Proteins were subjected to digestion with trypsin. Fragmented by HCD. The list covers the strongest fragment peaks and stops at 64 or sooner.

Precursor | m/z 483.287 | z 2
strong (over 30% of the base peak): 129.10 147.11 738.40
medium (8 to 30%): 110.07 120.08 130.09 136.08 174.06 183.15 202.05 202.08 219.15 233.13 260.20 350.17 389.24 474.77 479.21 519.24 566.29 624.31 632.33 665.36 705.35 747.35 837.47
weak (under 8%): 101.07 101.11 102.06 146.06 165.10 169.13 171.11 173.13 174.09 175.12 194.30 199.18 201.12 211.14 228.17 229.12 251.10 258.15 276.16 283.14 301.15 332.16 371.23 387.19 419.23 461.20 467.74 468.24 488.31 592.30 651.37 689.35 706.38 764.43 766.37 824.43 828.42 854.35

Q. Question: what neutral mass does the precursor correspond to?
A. The expression (m/z − 1.00728) × 2 evaluates to 964.559 Da.

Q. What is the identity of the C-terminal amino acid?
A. K (lysine).

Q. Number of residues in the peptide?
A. A total of 8 residues.

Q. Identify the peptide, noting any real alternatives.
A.
1) KVSYVQ[+0.9840]LK	almost certain

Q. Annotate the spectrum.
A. y1 at 147.11 | y2 at 260.20 | y3 at 389.24 | y4 at 488.31 | y5 at 651.37 | y6 at 738.40 | y7 at 837.47 | b2 at 228.17 | b6 at 706.38 | y1-H2O at 129.10 | y1-NH3 at 130.09 | y3-H2O at 371.23 | b2-NH3 at 211.14 | b6-NH3 at 689.35 | a1 at 101.11 | parent-NH3(2+) at 474.77 | internal VSY-H2O at 332.16 | internal VSY at 350.17 | internal SYVQ[+0.9840] at 479.21 | Imm-Y at 136.08

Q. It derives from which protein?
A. Desmoplakin (DSP, P15924), residues 2180 to 2187.